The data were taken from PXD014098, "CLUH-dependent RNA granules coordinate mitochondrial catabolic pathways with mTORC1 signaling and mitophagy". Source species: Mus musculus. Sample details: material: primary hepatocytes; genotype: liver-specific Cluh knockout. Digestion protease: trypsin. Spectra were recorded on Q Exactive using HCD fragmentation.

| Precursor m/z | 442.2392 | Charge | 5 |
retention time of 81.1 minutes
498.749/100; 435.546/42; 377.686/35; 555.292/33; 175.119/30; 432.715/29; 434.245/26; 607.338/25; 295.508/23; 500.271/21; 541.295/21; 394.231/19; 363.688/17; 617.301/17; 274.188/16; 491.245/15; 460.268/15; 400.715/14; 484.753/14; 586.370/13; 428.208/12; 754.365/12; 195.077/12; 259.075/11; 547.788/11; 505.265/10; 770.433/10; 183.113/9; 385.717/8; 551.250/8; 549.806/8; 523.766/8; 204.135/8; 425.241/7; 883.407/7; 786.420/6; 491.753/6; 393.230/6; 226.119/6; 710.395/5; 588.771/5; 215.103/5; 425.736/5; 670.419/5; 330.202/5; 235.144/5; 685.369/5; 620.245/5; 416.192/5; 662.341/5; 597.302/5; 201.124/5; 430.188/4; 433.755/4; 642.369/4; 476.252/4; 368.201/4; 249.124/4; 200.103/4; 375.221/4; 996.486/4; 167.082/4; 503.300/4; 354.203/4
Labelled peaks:
m/z 175.119: y1
m/z 183.113: internal TV-H2O
m/z 201.124: internal TV
m/z 215.103: internal VD
m/z 226.119: internal PQ
m/z 274.188: y2
m/z 295.508: y7(3+)
m/z 330.202: y5(2+)
m/z 377.686: b6(2+)
m/z 385.717: y6-NH3(2+)
m/z 394.231: y6(2+)
m/z 425.241: internal IVDP
m/z 433.755: y7-H2O(2+)
m/z 434.245: y7-NH3(2+)
m/z 491.753: y8-NH3(2+)
m/z 498.749: b8(2+)
m/z 500.271: y8(2+)
m/z 503.300: y4
m/z 541.295: y9-NH3(2+)
m/z 549.806: y9(2+)
m/z 555.292: b9(2+)
m/z 617.301: b5
m/z 642.369: y5-NH3
m/z 662.341: b11(2+)
m/z 710.395: internal PQRQTV
m/z 754.365: b6
m/z 770.433: y6-NH3
m/z 883.407: b7
m/z 996.486: b8
Likeliest peptide: SRFPEHELIVDPQRQTVR
Confidence in the match: secure
Mods: none; Formula: C96H155N31O29; Calculated mass: 2206.1607 Da; Mass error: -0.5 ppm; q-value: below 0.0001; Protein match: Hypoxia up-regulated protein 1 (Hyou1, Q9JKR6); Protein's organism: Mus musculus; Measured neutral mass: 2206.160 Da; Order taken from the database: S1-E5, Q15-T16